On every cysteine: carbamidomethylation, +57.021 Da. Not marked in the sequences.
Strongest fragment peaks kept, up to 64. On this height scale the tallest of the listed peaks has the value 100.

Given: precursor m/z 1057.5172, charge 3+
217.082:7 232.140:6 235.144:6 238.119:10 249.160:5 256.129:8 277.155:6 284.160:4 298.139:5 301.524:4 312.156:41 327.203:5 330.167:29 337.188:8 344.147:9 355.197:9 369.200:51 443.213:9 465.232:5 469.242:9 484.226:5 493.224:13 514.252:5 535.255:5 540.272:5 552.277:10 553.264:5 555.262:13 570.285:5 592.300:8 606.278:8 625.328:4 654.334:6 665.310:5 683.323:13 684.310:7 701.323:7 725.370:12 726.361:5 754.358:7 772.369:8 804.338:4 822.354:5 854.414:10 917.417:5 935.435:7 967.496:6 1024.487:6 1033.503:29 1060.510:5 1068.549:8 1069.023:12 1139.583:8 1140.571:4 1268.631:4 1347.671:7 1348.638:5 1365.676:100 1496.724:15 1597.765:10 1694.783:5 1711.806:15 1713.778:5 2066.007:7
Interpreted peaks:
232.140,y2 +GR
369.200,y3 +H
484.226,y4 +D
555.262,y5 +A
654.334,y6 +V
725.370,y7 +A
854.414,y8 +E
967.496,y9 +L
1068.549,y10 +T
1139.583,y11 +A
1268.631,y12 +E
1365.676,y13 +P
1496.724,y14 +M
1597.765,y15 +T
1711.806,y16 +N
2066.007,y20
1033.503,y20++
1069.023,y21++ +A
217.082,b2 +DT
330.167,b3 +L
493.224,b4 +Y
592.300,b5 +V
822.354,b7 +DD
935.435,b8 +L
1347.671,y13-H2O
1348.638,y13-NH3
1694.783,y16-NH3
1024.487,y20-H2O++
1060.510,y21-NH3++
312.156,b3-H2O
804.338,b7-H2O
917.417,b8-H2O
465.232,a4
238.119,internal-PGT-H2O
249.160,internal-LY-CO
256.129,internal-PGT
277.155,internal-LY
298.139,internal-PEA
344.147,internal-DDL
355.197,internal-PGTV
443.213,internal-VDDL
469.242,internal-PGTVN
570.285,internal-PGTVNT
Best candidate: DTLYVDDLVAPGTVNTMPEATLEAVADHGR (near certain)
Calculated mass: 3169.5238 Da
Bonds covered: 23 of 29
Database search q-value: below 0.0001
Measured neutral mass: 3169.530 Da
Order not fixed by the main ion series: D1-T2, P11-V14, G29-R30

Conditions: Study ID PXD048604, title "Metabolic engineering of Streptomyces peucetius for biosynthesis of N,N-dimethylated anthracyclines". The sample was obtained from Streptomyces peucetius subsp. caesius. Enzyme: trypsin. The mass spectrometer used was Q Exactive HF, with HCD as the fragmentation method.